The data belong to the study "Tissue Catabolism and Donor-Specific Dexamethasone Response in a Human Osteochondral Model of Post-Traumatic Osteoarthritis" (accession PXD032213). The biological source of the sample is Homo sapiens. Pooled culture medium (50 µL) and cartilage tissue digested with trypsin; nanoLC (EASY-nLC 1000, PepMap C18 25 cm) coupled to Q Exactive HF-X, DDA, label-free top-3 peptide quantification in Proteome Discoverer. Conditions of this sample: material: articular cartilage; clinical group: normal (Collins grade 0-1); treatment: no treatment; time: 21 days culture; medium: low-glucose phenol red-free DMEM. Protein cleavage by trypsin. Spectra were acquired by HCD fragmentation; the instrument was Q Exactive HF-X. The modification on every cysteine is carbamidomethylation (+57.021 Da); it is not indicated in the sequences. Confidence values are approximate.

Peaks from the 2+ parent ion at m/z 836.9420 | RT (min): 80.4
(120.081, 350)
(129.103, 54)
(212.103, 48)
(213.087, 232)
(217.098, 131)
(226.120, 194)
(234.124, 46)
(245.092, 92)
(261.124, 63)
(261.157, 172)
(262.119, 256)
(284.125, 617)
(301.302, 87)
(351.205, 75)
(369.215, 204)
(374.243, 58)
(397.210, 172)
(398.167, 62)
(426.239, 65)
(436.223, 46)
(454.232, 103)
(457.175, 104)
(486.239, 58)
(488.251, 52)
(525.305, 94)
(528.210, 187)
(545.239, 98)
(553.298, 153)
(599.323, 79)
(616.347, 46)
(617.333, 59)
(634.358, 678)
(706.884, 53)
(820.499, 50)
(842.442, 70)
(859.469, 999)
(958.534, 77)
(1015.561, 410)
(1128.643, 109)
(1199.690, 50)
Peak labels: 261.157 y2; 374.243 y3; 634.358 y5; 859.469 y7; 958.534 y8; 1015.561 y9; 1128.643 y10; 1199.690 y11; 262.119 b2; 545.239 b5; 129.103 y1-H2O; 617.333 y5-NH3; 842.442 y7-NH3; 245.092 b2-NH3; 457.175 b4-NH3; 528.210 b5-NH3; 234.124 a2; 212.103 internal-NP; 213.087 internal-PN(deam); 226.120 internal-PQ; 261.124 internal-PY; 284.125 internal-PN(deam)A; 397.210 internal-PN(deam)AI; 398.167 internal-NPN(deam)A; 454.232 internal-PN(deam)AIG; 486.239 internal-PQPY; 488.251 internal-PYLN; 553.298 internal-PN(deam)AIGV; 599.323 internal-PQPYL; 120.081 F immonium
Likeliest peptide: FNPN(deam)AIGVPQPYLNK 0.75; else FN(deam)PNAIGVPQPYLNK 0.15
The peaks do not settle the modification site.
Organism: Homo sapiens; Observed mass: 1671.869 Da